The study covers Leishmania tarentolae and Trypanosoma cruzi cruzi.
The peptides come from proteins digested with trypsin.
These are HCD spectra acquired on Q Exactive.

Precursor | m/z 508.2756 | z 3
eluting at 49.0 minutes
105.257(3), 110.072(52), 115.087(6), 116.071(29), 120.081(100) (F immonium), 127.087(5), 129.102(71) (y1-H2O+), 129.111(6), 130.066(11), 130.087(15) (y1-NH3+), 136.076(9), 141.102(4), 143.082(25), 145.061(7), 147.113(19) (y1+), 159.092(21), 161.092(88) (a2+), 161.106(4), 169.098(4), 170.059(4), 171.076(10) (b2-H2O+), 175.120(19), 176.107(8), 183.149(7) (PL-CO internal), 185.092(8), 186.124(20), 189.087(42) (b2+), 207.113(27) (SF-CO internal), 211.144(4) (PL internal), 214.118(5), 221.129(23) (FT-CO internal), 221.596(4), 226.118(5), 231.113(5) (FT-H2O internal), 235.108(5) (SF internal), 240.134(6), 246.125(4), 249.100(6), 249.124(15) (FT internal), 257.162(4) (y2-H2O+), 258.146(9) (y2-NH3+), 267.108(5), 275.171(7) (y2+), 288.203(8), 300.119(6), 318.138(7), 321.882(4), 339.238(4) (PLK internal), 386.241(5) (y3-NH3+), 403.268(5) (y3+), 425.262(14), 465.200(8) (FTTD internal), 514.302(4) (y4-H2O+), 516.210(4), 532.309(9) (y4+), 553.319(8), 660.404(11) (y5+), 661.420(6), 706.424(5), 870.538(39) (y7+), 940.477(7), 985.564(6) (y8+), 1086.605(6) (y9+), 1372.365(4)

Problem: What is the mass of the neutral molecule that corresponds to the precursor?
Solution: 1521.805 Da = 3 × (m/z − 1.00728).

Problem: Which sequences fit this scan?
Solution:
#1 TSFTTDPLKEKQK	0.99

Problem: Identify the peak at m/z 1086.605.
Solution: The signal at m/z 1086.605 is annotated y9+: the last 9 residues (TDPLKEKQK), charge 1+.

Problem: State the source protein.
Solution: Uncharacterized protein (LtaPh_0302100, A0A640K950, Leishmania tarentolae), residues 215 to 227.

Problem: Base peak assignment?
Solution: The signal at m/z 120.081 corresponds to F immonium, namely the immonium ion of phenylalanine.